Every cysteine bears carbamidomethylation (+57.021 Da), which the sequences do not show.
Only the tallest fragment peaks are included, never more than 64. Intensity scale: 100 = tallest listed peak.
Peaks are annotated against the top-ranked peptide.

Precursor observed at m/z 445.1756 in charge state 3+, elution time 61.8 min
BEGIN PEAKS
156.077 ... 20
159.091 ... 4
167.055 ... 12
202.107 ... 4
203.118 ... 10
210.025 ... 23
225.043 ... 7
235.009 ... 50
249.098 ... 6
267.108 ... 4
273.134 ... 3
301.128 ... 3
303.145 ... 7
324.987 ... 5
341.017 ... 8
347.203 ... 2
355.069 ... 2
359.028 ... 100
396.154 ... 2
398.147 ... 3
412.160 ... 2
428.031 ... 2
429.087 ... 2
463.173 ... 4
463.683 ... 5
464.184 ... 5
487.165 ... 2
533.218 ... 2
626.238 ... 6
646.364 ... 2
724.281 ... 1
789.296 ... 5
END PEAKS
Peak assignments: {"156.077": "y1", "303.145": "y2", "463.173": "y3", "626.238": "y4", "789.296": "y5", "463.683": "y6++", "396.154": "y8+++", "464.184": "y6++ 13C"}
Leading candidate: FMEHYYCFH
Match confidence: high
Modifications: only the fixed ones | Calculated mass: 1332.5056 Da | Bond coverage: 7 of 8 | Observed mass: 1332.505 Da | Order not fixed by the main ion series: M2-E3

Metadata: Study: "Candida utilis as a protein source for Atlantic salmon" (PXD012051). Species: Salmo salar. Sample details: material: blood plasma. Proteins were proteolysed with trypsin. Run on Q Exactive.